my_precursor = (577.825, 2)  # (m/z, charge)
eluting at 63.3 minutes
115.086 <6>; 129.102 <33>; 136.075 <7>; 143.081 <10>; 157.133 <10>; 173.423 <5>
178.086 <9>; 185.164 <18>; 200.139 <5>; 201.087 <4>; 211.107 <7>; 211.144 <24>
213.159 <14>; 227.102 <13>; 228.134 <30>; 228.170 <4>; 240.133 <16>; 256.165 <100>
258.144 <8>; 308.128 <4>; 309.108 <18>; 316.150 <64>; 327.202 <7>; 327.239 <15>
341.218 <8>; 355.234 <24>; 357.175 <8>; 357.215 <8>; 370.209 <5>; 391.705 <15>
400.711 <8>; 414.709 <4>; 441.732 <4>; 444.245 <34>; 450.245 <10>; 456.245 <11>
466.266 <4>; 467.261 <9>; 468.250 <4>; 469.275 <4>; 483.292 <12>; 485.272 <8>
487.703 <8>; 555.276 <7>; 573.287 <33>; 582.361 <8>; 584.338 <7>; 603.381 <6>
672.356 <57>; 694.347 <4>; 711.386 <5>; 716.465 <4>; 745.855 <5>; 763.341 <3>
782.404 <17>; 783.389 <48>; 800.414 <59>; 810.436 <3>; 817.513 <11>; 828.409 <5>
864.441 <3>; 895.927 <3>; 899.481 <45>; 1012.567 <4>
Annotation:
316.150,y3
444.245,y4
573.287,y5
672.356,y6
800.414,y7
400.711,y7^2+
899.481,y8
450.245,y8^2+
1012.567,y9
143.081,b2
256.165,b3
355.234,b4
483.292,b5
582.361,b6
201.087,y2-18
555.276,y5-18
782.404,y7-18
783.389,y7-17
391.705,y7-18^2+
441.732,y8-17^2+
466.266,b5-17
115.086,a2
228.170,a3
327.239,a4
185.164,internal IV-28
200.139,internal VQ-28
213.159,internal IV
227.102,internal PE
228.134,internal VQ
240.133,internal EK-18
258.144,internal EK
327.202,internal VQV
341.218,internal IVQ
357.175,internal QVE
357.215,internal VEK
456.245,internal VQVE
485.272,internal QVEK
Peptide call: AAIVQVEKPEA (99%)
Formula: C51H87N13O17
Share of listed intensity explained: 78%
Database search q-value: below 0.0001
From protein: Preprotein translocase, YajC subunit (yajC, C0CVK0)
Position in protein: 82-92
Taxon: [Clostridium] asparagiforme
Precursor neutral mass: 1153.635 Da

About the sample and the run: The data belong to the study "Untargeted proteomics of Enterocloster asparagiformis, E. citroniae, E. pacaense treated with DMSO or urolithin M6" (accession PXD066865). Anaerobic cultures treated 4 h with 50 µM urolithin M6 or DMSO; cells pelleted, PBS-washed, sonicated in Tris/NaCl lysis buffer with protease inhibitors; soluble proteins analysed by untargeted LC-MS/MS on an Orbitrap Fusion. Sample conditions: material: cell lysate; treatment: vehicle (DMSO); time: 4 h. Protein digestion was performed with trypsin. MS/MS acquired on Orbitrap Fusion.